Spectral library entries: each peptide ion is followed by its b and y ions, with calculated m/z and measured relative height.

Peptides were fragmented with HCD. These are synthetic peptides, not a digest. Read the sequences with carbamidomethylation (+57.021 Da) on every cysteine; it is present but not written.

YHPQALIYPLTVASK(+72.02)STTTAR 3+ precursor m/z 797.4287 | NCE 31
175.119 = 58 [y1]
246.156 = 20 [y2]
299.143 = 6 [b5++]
301.130 = 48 [b2]
347.204 = 11 [y3]
412.227 = 11 [b7++]
418.727 = 7 [y7++]
448.251 = 11 [y4]
462.243 = 16 [y8++]
526.241 = 2 [b4]
549.299 = 23 [y5]
597.278 = 9 [b5]
636.331 = 59 [y6]
649.351 = 5 [b11++]
710.362 = 36 [b6]
734.403 = 1 [b13++]
823.446 = 70 [b7]
836.447 = 6 [y7]
877.977 = 8 [b15++]
921.493 = 4 [b16++]
923.479 = 44 [y8]
986.509 = 91 [b8]
994.516 = 100 [y9]
1093.585 = 28 [y10]
1108.583 = 8 [b20++]
1194.632 = 26 [y11]
1196.646 = 6 [b10]
1297.694 = 7 [b11]
1307.717 = 2 [y12]
1404.769 = 4 [y13]
1554.832 = 4 [b14]

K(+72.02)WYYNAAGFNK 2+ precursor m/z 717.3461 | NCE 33
147.113 = 8 [y1]
261.156 = 30 [y2]
387.203 = 55 [b2]
408.224 = 12 [y3]
465.246 = 47 [y4]
536.283 = 33 [y5]
550.266 = 29 [b3]
607.320 = 25 [y6]
721.363 = 34 [y7]
827.372 = 2 [b5]
884.426 = 54 [y8]
898.409 = 3 [b6]
1026.468 = 1 [b8]
1047.489 = 100 [y9]
1233.569 = 24 [y10]

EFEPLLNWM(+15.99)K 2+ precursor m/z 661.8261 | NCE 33
147.113 = 26 [y1]
277.118 = 45 [b2]
294.148 = 24 [y2]
406.161 = 5 [b3]
459.249 = 40 [y7++]
480.228 = 29 [y3]
594.270 = 50 [y4]
707.354 = 50 [y5]
820.439 = 22 [y6]
917.491 = 100 [y7]
1046.534 = 12 [y8]

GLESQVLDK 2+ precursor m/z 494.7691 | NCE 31
147.113 = 39 [y1]
171.113 = 96 [b2]
262.140 = 35 [y2]
300.155 = 10 [b3]
345.195 = 2 [y6++]
375.224 = 46 [y3]
387.187 = 5 [b4]
409.716 = 1 [y7++]
474.292 = 17 [y4]
515.246 = 1 [b5]
602.351 = 13 [y5]
614.314 = 2 [b6]
689.383 = 63 [y6]
727.398 = 1 [b7]
818.425 = 100 [y7]
842.425 = 1 [b8]

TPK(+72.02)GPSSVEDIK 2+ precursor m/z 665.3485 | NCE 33
147.113 = 69 [y1]
199.108 = 24 [b2]
260.197 = 100 [y2]
364.185 = 1 [b7++]
375.224 = 21 [y3]
399.224 = 54 [b3]
437.729 = 5 [y8++]
456.245 = 28 [b4]
504.266 = 18 [y4]
553.298 = 1 [b5]
566.298 = 5 [y10++]
592.296 = 1 [b11++]
603.335 = 6 [y5]
614.825 = 18 [y11++]
640.330 = 3 [b6]
690.367 = 12 [y6]
727.362 = 6 [b7]
777.399 = 6 [y7]
826.430 = 7 [b8]
874.452 = 41 [y8]
931.473 = 90 [y9]
955.473 = 2 [b9]
1070.500 = 17 [b10]
1131.589 = 16 [y10]

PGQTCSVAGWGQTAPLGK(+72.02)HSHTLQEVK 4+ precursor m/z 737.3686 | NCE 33
147.113 = 8 [y1]
155.081 = 2 [b2]
246.181 = 14 [y2]
283.140 = 13 [b3]
375.224 = 4 [y3]
384.188 = 9 [b4]
503.282 = 4 [y4]
515.951 = 13 [y13+++]
539.786 = 2 [y9++]
616.366 = 3 [y5]
639.844 = 2 [y10++]
668.354 = 15 [y11++]
717.414 = 6 [y6]
724.896 = 10 [y12++]
773.423 = 100 [y13++]
808.941 = 29 [y14++]
854.473 = 7 [y7]
858.377 = 13 [b9]
859.465 = 32 [y15++]
923.495 = 9 [y16++]
941.505 = 11 [y8]
952.005 = 26 [y17++]
1045.045 = 3 [y18++]
1073.556 = 3 [y19++]
1078.564 = 14 [y9]
1101.478 = 8 [b11]
1109.074 = 2 [y20++]
1278.680 = 2 [y10]
1335.702 = 6 [y11]
1448.786 = 2 [y12]
1545.838 = 10 [y13]

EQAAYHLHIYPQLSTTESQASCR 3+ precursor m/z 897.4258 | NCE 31
175.119 = 100 [y1]
258.108 = 41 [b2]
329.146 = 36 [b3]
335.150 = 8 [y2]
354.658 = 2 [y6++]
400.183 = 7 [b4]
422.182 = 38 [y3]
475.728 = 15 [b8++]
493.219 = 28 [y4]
532.270 = 47 [b9++]
563.246 = 8 [b5]
613.801 = 21 [b10++]
620.285 = 21 [y11++]
621.277 = 30 [y5]
662.328 = 9 [b11++]
700.305 = 1 [b6]
708.309 = 71 [y6]
726.357 = 38 [b12++]
732.841 = 68 [y13++]
782.899 = 4 [b13++]
813.389 = 22 [b7]
814.373 = 32 [y14++]
826.415 = 9 [b14++]
837.352 = 77 [y7]
938.400 = 48 [y8]
939.444 = 1 [y16++]
950.448 = 41 [b8]
991.984 = 3 [b17++]
995.986 = 8 [y17++]
1039.447 = 57 [y9]
1063.532 = 23 [b9]
1064.516 = 11 [y18++]
1126.479 = 93 [y10]
1146.047 = 2 [y19++]
1217.084 = 10 [y21++]
1226.595 = 38 [b10]
1239.563 = 30 [y11]
1367.622 = 8 [y12]
1451.707 = 3 [b12]
1464.675 = 8 [y13]
1564.791 = 2 [b13]
1627.738 = 7 [y14]
1877.881 = 3 [y16]

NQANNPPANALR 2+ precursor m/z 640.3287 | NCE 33
175.119 = 19 [y1]
243.109 = 35 [b2]
288.203 = 18 [y2]
314.146 = 17 [b3]
359.240 = 3 [y3]
369.716 = 14 [y7++]
428.189 = 5 [b4]
473.283 = 3 [y4]
542.232 = 4 [b5]
544.320 = 2 [y5]
641.373 = 26 [y6]
738.426 = 100 [y7]
852.469 = 26 [y8]
966.512 = 30 [y9]
1037.549 = 39 [y10]

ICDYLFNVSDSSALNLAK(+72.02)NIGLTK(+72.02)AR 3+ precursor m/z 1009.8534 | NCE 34
175.119 = 16 [y1]
246.156 = 14 [y2]
446.272 = 14 [y3]
547.320 = 27 [y4]
660.404 = 12 [y5]
717.425 = 100 [y6]
830.509 = 29 [y7]
944.552 = 58 [y8]
1144.668 = 42 [y9]
1215.706 = 45 [y10]
1328.790 = 13 [y11]
1442.833 = 17 [y12]
1555.917 = 4 [y13]
1713.986 = 1 [y15]

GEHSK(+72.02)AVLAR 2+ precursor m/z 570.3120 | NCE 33
175.119 = 22 [y1]
187.071 = 3 [b2]
246.156 = 7 [y2]
324.130 = 29 [b3]
341.661 = 1 [b6++]
359.240 = 12 [y3]
391.196 = 1 [b7++]
408.751 = 1 [y7++]
411.162 = 10 [b4]
458.309 = 11 [y4]
477.280 = 76 [y8++]
529.346 = 32 [y5]
541.801 = 3 [y9++]
611.278 = 5 [b5]
682.315 = 8 [b6]
729.462 = 35 [y6]
781.384 = 7 [b7]
816.494 = 100 [y7]
894.468 = 3 [b8]
953.553 = 12 [y8]
965.505 = 2 [b9]

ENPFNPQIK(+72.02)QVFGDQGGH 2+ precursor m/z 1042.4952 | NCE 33
156.077 = 23 [y1]
213.098 = 13 [y2]
244.093 = 52 [b2]
270.120 = 22 [y3]
341.146 = 9 [b3]
398.178 = 17 [y4]
513.205 = 13 [y5]
570.227 = 47 [y6]
602.257 = 9 [b5]
717.295 = 72 [y7]
741.870 = 21 [y13++]
816.363 = 38 [y8]
940.452 = 4 [b8]
944.422 = 17 [y9]
1144.538 = 58 [y10]
1257.622 = 26 [y11]
1367.695 = 4 [b11]
1385.681 = 4 [y12]
1482.734 = 100 [y13]
1596.776 = 13 [y14]

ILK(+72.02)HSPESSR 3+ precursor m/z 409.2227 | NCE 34
175.119 = 21 [y1]
227.175 = 3 [b2]
262.151 = 5 [y2]
282.679 = 3 [b4++]
288.143 = 17 [y5++]
331.659 = 1 [y6++]
349.183 = 33 [y3]
400.188 = 34 [y7++]
427.292 = 5 [b3]
478.226 = 22 [y4]
500.246 = 25 [y8++]
556.788 = 10 [y9++]
564.350 = 1 [b4]
575.278 = 100 [y5]
651.382 = 1 [b5]
662.310 = 97 [y6]
799.369 = 74 [y7]
999.485 = 3 [y8]

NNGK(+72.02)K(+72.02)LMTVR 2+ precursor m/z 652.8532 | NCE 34
175.119 = 51 [y1]
229.093 = 23 [b2]
274.187 = 12 [y2]
286.115 = 13 [b3]
375.235 = 46 [y3]
410.241 = 4 [y6++]
486.231 = 6 [b4]
506.276 = 69 [y4]
510.300 = 4 [y7++]
619.360 = 90 [y5]
799.431 = 3 [b6]
819.476 = 100 [y6]
930.471 = 11 [b7]
1019.592 = 28 [y7]
1076.613 = 72 [y8]
1130.587 = 4 [b9]

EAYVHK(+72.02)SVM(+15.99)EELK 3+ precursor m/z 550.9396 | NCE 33
147.113 = 64 [y1]
201.087 = 13 [b2]
260.197 = 56 [y2]
382.697 = 6 [y6++]
389.239 = 15 [y3]
426.213 = 23 [y7++]
518.282 = 44 [y4]
567.268 = 4 [b9++]
594.800 = 75 [y9++]
644.334 = 32 [y10++]
665.317 = 100 [y5]
725.866 = 23 [y11++]
761.385 = 8 [y12++]
764.386 = 20 [y6]
851.418 = 79 [y7]
986.494 = 7 [b8]
1051.534 = 35 [y8]
1188.593 = 4 [y9]